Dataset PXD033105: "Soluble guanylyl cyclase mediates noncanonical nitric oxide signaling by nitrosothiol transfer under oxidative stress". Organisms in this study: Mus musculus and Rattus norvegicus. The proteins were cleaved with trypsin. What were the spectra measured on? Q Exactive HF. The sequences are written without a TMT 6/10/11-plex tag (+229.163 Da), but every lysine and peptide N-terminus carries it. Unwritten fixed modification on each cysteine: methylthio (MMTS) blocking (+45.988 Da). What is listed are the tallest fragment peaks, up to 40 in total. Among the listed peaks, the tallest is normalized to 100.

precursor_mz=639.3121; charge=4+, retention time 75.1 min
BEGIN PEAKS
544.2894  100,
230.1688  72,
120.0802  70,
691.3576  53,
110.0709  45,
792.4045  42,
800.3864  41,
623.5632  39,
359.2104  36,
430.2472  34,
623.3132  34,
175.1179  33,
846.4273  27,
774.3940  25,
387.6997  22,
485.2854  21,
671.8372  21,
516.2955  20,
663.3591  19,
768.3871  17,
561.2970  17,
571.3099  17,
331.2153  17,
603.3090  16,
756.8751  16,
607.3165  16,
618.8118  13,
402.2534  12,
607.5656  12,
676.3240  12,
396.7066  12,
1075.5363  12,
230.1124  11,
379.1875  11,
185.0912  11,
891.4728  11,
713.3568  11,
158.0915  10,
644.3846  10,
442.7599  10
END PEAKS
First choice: EANFTVSSM(ox)HGDM(ox)PQKER
ID confidence: 99%
Alternative assignments: none
Mods: oxidation on M9 and oxidation on M13
Calculated monoisotopic mass: 2553.2358 Da
Explained intensity: 72%
Bond coverage: 10 of 17
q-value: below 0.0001
Neutral mass: 2553.219 Da
Residues the ladder does not order: S7-M9, G11-Q15, K16-E17
Matched peaks:
544.2894	b3
230.1688	tag ion
120.0802	Imm-F
691.3576	b4
110.0709	Imm-H
792.4045	b5
623.5632	p-CH4SO++++ M+1
359.2104	b1
430.2472	b2
623.3132	p-CH4SO++++
175.1179	y1
774.3940	b5-H2O
671.8372	y9++
516.2955	a3
663.3591	a4
571.3099	y8-CH4SO++
331.2153	y3++
603.3090	y8++
402.2534	a2
891.4728	b6
158.0915	y1-NH3
644.3846	y3-NH3